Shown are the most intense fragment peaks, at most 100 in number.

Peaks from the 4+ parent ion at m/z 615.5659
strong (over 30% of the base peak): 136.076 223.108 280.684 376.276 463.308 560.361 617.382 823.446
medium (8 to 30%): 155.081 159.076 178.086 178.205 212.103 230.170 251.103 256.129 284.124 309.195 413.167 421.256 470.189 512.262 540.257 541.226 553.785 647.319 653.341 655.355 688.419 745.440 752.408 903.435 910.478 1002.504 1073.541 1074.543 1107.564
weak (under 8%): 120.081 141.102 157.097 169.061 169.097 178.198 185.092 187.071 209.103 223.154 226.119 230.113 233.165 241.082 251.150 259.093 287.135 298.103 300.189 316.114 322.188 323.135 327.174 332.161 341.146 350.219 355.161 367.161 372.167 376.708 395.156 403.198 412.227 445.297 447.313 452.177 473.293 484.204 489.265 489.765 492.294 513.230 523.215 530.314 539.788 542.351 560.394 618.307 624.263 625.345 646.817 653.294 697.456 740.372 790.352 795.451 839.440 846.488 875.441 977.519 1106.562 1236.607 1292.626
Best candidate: YSPAYAHLVAPGEEGATGAGPSK(+229.16) (confidence 99%)
Modified residues: a TMT 6/10/11-plex tag on K23
Chemical formula: C107[13C]4H168N27[15N]O35
Marked peaks:
136.076,imm Y
141.102,int(PA-CO)
155.081,int(PG)
157.097,int(SP-CO)
159.076,int(TG)
169.061,int(GE-H2O)
169.097,int(PA)
185.092,int(SP)
187.071,int(GE)
209.103,int(AH)
212.103,int(GAT-H2O)
223.108,a2
223.154,y2-H2O 2+
226.119,int(APG)
230.113,int(GAT)
230.170,tag ion
241.082,int(EE-H2O)
251.103,b2
251.150,int(HL)
256.129,int(SPA)
259.093,int(EE)
280.684,y3 2+
284.124,int(PGE)
287.135,int(GATG)
298.103,int(GEE-H2O)
300.189,y4-H2O 2+
309.195,y4 2+
316.114,int(GEE)
322.188,int(AHL)
332.161,int(PAY)
350.219,int(HLV)
355.161,int(APGE)
372.167,int(YAH)
376.276,y1
403.198,int(PAYA)
413.167,int(PGEE)
421.256,int(AHLV)
445.297,y2-H2O
463.308,y2
470.189,int(PGEEG)
540.257,int(PAYAH)
541.226,int(PGEEGA)
542.351,y3-H2O
560.361,y3
617.382,y4
653.294,b6
653.341,int(PAYAHL)
688.419,y5
745.440,y6
790.352,b7
846.488,y7
875.441,a8
903.435,b8
1002.504,b9
1073.541,b10
1074.543,b10 M+1

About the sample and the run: The specimen is from Mus musculus. Conditions of this sample: run type: fraction series; material: liver; genotype: Hlcs floxed; time: 24 h fasted; tmt mix: eGFP-injected control and iCre-injected Hlcs liver knockout; fraction: 18. Cleaved with trypsin. These are HCD spectra acquired on Orbitrap Fusion Lumos.